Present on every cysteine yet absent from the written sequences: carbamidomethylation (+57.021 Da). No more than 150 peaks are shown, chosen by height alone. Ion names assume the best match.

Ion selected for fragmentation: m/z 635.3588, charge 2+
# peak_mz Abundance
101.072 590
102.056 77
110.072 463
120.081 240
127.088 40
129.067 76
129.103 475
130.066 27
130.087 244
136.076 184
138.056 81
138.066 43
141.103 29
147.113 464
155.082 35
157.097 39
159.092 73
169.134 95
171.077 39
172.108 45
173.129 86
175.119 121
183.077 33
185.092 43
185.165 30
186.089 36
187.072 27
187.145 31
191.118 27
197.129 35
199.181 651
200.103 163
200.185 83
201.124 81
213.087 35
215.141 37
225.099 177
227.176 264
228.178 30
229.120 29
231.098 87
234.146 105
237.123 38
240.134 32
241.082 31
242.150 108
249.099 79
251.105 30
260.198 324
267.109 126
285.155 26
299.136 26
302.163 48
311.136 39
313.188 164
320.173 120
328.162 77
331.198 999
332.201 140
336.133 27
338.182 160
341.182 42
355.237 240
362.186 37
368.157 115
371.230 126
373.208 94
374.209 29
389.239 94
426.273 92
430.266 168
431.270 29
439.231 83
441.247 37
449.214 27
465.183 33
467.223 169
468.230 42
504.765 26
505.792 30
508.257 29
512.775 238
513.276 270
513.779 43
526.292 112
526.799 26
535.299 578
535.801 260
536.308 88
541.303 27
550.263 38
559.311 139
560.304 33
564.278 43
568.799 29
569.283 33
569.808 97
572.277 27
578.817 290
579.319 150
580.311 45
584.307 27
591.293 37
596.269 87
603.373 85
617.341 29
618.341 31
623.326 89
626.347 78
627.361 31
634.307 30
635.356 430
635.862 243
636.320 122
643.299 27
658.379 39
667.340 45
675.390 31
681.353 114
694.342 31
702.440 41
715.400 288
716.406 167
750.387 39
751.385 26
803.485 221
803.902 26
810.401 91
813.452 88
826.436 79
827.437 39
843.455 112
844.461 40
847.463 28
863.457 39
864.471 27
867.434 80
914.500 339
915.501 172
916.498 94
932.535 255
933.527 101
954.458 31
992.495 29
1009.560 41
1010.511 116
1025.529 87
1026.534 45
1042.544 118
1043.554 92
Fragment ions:
y1 147.113
y2 234.146
y3 331.198
y4 430.266
y5 559.311
y6 658.379
y7 715.400
y8 843.455
y9 914.500
y10 1042.544
b2 227.176
b3 355.237
b4 426.273
y1-18 129.103
y1-17 130.087
y3-18 313.188
y5-18 541.303
y8-17 826.436
y10-17 1025.529
y10-18^2 512.775
y11-17^2 569.808
a2 199.181
parent-17^2 626.347
internal QGV 285.155
internal QAQ 328.162
internal LQAQ 441.247
immonium Q 101.072
immonium E 102.056
a2+i 200.185
b2+i 228.178
y3+i 332.201
y4+i 431.270
y10-18^2+i 513.276
y10-18^2+2i 513.779
y7+i 716.406
y8-17+i 827.437
y8+i 844.461
y9+i 915.501
y9+2i 916.498
y10-17+i 1026.534
y10+i 1043.554
ID: LLQAQGVEVPSK picked at isotope +1 (80%); or LLQ[Deamidated]AQGVEVPSK (5%)
Organism: Homo sapiens | Observed mass: 1268.703 Da (M+1 peak)
Probable co-eluting peptide: LSHETVTIELK (2+), giving b2 201.124, y2 260.198, b3 338.182, y3 389.239, b4 467.223, y5 603.373, b6 667.340, y6 702.440, y7 803.485, y8 932.535

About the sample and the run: The specimen is from Homo sapiens. Experimental condition: treatment: SP1 motif DNA; method: label-free; digestion: trypsin and LysC. Cleavage enzyme: trypsin. The fragmentation method was HCD.